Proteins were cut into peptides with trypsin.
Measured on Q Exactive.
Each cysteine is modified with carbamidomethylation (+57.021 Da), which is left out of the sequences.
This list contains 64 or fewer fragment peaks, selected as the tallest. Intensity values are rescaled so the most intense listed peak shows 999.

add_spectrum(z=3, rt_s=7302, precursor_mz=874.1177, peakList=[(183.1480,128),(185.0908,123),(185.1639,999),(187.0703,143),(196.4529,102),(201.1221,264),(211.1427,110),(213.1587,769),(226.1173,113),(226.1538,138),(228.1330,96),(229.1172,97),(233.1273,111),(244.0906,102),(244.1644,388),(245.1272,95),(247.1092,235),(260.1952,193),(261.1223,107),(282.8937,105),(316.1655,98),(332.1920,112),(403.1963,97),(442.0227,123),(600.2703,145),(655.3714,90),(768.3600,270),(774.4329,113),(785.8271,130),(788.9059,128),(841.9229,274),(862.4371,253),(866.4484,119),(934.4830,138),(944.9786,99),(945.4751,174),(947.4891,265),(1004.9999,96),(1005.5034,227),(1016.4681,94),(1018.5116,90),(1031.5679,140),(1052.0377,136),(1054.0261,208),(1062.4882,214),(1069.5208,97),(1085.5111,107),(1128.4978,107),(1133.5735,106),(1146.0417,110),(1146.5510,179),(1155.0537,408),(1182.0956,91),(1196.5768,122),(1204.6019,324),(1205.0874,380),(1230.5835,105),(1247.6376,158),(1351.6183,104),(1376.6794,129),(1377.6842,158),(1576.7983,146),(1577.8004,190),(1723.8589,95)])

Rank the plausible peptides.
IVVGNEDGLFSIETDKETNEGILK
Posterior probability: 99%

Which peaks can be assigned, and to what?
a_2 = 185.1639, b_2 = 213.1587, y_21++ = 1155.0537, y_22++ = 1204.6019, y_17++ = 947.4891, internal-SI = 201.1221, y_15++ = 862.4371, y_18++ 13C = 1005.5034, y_2 = 260.1952, y_14 13C = 1577.8004, y_21-NH3++ = 1146.5510, y_12 13C = 1377.6842, y_11 = 1247.6376, y_14 = 1576.7983, internal-EG = 187.0703, y_9 = 1031.5679, y_12 = 1376.6794, y_14++ = 788.9059, y_7 = 774.4329, y_21-H2O++ = 1146.0417, internal-NE = 244.0906, y_19++ = 1069.5208, y_18++ = 1004.9999, y_15 = 1723.8589, y_6-H2O = 655.3714

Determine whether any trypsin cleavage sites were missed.
The sequence shows 1: after K16.

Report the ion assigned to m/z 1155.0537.
It is y_21++ at m/z 1155.0537: the last 21 residues (GNEDGLFSIETDKETNEGILK), charge 2+.